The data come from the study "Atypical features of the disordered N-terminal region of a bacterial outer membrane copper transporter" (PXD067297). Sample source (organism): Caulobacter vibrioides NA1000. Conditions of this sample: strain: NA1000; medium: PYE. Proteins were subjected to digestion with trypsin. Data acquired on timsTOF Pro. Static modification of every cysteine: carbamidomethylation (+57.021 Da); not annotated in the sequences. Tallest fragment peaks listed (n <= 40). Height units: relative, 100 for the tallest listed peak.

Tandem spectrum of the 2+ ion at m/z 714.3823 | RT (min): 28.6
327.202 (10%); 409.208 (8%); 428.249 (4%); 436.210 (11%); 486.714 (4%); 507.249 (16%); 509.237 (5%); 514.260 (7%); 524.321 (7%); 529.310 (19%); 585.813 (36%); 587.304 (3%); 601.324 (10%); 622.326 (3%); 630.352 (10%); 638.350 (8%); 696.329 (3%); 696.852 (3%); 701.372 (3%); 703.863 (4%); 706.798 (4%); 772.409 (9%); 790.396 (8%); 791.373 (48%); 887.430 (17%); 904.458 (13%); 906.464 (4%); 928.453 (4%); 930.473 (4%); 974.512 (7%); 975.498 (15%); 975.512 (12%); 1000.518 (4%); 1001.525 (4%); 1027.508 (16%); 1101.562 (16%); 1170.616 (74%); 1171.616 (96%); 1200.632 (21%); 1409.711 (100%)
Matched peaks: y6 701.372, y7 +A 772.409, y8 +D 887.430, y9 +L 1000.518, y10 +T 1101.562, y11 +V 1200.632, b3 +NIV 327.202, b4 +T 428.249, b6-H2O 638.350, y9 isotope 1001.525
ID: NIVTLDANNNIAR [90%]
Intensity explained: 15% | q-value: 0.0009 | From protein: TonB-dependent receptor (CCNA_03248, A0A0H3CB68) | Location: 302-314 | Species: Caulobacter vibrioides | Stretches of unproven order: N1-I2, N8-R13